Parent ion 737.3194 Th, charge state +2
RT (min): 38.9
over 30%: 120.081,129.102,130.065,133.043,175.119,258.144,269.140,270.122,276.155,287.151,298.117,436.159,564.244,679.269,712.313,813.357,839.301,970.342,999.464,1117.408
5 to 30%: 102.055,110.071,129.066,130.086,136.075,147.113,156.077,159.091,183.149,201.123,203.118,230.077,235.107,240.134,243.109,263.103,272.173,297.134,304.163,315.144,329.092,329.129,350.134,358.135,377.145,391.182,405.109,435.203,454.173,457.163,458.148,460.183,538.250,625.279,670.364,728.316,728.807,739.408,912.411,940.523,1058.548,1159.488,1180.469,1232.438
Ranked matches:
1. QWC[Carbamidomethyl]SVTSSFDEK [99%]
Calculated mass: 1472.6242 Da; Precursor mass error: +0.0 ppm; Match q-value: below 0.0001
What each peak is:
imm. E	102.055
imm. F	120.081
y1-18	129.102
y1-17	130.086
imm. C(cam)	133.043
y1	147.113
imm. W	159.091
y2-18	258.144
y2	276.155
a2	287.151
b2-18	297.134
b2-17	298.117
b2	315.144
internal SFD	350.134
y3	391.182
b3-18	457.163
b3-17	458.148
y4	538.250
y5	625.279
y6	712.313
parent-18(2+)	728.316
parent-17(2+)	728.807
y7	813.357
y9	999.464
y10	1159.488
b10-18	1180.469
Probably co-isolated: GANDFMC[Carbamidomethyl]DEMER [z=2] - b2 129.066, y1 175.119, b3 243.109, y2 304.163, b4 358.135, y3 435.203, y4 564.244, y5 679.269, y6 839.301, y7 970.342, y8 1117.408, y9 1232.438

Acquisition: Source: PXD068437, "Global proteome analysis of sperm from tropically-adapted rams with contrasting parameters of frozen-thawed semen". Sample: Ovis aries. Recorded for this sample: strain: hair sheep. The digesting enzyme was trypsin. The instrument in this experiment was Q Exactive Plus.